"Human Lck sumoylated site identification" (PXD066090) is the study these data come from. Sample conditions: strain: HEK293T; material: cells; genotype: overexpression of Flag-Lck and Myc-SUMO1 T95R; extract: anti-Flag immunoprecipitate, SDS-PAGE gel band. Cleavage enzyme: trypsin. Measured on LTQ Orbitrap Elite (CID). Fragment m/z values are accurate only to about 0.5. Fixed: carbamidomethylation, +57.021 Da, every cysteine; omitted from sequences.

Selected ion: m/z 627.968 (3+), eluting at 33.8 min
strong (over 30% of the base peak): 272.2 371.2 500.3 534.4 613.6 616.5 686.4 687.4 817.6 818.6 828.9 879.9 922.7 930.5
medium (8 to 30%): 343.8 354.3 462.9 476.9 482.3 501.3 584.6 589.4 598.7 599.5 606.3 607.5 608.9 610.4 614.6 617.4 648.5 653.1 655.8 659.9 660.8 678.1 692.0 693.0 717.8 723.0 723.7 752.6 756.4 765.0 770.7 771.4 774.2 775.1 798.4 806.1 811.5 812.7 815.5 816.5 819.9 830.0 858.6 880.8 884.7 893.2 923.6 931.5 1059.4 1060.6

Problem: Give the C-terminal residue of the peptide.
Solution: It is arginine (R).

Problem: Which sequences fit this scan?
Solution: PQKPWWEDEWEVPR
Posterior probability: 99%
Could also be: nothing close

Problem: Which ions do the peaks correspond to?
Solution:
272.2 → y2
343.8 → y5^2+
354.3 → b3
371.2 → y3
476.9 → b7^2+
482.3 → y4-H2O
500.3 → y4
501.3 → y4 13C
534.4 → b8^2+
686.4 → y5
687.4 → y5 13C
692.0 → b10^2+
765.0 → y11^2+
806.1 → b12^2+
815.5 → y6
816.5 → y6 13C
828.9 → y12^2+
893.2 → y13^2+
930.5 → y7
931.5 → y7 13C
1059.4 → y8

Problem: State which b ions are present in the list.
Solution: b3, b7, b8, b10 and b12.

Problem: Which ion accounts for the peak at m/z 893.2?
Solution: The ion observed at m/z 893.2 is y13^2+. It represents the last 13 residues (QKPWWEDEWEVPR), charge 2+.